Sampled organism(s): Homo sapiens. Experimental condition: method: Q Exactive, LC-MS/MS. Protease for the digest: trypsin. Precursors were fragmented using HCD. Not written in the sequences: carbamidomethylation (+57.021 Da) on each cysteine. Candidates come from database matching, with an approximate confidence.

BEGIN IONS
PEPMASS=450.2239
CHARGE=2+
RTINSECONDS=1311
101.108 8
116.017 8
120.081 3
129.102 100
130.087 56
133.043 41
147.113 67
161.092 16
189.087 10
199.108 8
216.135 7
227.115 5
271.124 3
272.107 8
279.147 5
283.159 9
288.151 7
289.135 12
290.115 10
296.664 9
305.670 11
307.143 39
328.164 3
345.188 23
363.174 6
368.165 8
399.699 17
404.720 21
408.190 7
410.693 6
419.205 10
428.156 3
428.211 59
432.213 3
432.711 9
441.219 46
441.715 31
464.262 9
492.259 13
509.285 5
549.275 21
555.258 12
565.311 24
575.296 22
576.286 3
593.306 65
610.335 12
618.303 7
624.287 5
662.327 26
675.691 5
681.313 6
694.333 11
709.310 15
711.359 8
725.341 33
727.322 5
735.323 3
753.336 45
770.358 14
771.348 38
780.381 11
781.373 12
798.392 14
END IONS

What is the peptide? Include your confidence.
TSRFTCK (prob. 99%)

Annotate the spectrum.
129.102: y1-H2O+; 147.113: y1+; 593.306: b5+; 130.087: y1-NH3+; 441.219: p-H2O++; 753.336: b6+; 133.043: immonium C(cam); 307.143: y2+; 725.341: a6+; 441.715: p-NH3++; 565.311: a5+; 345.188: b3+; 575.296: b5-H2O+; 399.699: y6++; 161.092: a2+; 798.392: y6+; 492.259: b4+; 781.373: y6-NH3+; 555.258: y4+; 289.135: y2-H2O+; 694.333: y5-NH3+; 780.381: y6-H2O+; 189.087: b2+; 290.115: y2-NH3+; 464.262: a4+; 101.108: immonium K; 711.359: y5+; 368.165: b6-H2O++; 288.151: b5-H2O++; 408.190: y3+; 120.081: immonium F; 735.323: b6-H2O+; 328.164: b3-NH3+